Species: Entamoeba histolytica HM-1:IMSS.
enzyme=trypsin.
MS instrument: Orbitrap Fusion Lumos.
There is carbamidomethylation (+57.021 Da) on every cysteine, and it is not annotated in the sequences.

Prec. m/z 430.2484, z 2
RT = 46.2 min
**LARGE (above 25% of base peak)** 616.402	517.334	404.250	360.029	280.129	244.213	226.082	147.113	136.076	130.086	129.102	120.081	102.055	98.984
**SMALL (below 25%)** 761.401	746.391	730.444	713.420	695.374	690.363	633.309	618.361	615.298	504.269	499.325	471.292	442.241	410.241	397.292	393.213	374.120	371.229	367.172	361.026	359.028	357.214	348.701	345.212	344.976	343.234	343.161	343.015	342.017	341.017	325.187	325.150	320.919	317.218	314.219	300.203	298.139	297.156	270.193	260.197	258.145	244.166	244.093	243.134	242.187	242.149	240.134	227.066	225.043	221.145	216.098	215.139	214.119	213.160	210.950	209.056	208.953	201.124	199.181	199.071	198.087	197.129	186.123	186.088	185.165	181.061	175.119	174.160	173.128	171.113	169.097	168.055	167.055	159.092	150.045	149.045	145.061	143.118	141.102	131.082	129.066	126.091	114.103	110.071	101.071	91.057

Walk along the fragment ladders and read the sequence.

The uncharged mass of the precursor at m/z 430.2484 (2+) is 858.482 Da.

Reading the y ions from the C-terminus, with water plus a proton (19.018) as the start:
y1 147.113: +128.095 = K
y2 260.197: +113.084 = L/I
y3 317.218: +57.021 = G
y4 404.250: +87.032 = S
y5 517.334: +113.084 = L/I
y6 616.402: +99.068 = V
y7 730.444: +114.042 = N
Interval from the last y ion to the full peptide (MH+): 129.05 = E

b ions read from the N-terminal end; the starting point is a proton (1.007):
b2 244.093: +243.086 = a mass that would fit D + Q, or E + N, or G + W
b3 343.161: +99.068 = V

With a calculated mass of 858.481 Da, ENVLSGIK is the matched peptide. The ladders do not distinguish L from I.

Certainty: 99%
Identified fragments: 147.113: y1 +K, 260.197: y2 +I, 317.218: y3 +G, 404.250: y4 +S, 517.334: y5 +L, 616.402: y6 +V, 730.444: y7 +N, 244.093: b2 +EN, 343.161: b3 +V, 129.102: y1-H2O, 130.086: y1-NH3, 242.187: y2-H2O, 499.325: y5-H2O, 713.420: y7-NH3, 357.214: y7-NH3++, 226.082: b2-H2O, 227.066: b2-NH3, 325.150: b3-H2O, 695.374: b7-H2O, 102.055: a1, 216.098: a2, 240.134: LSG-H2O internal, 258.145: LSG internal, 371.229: LSGI internal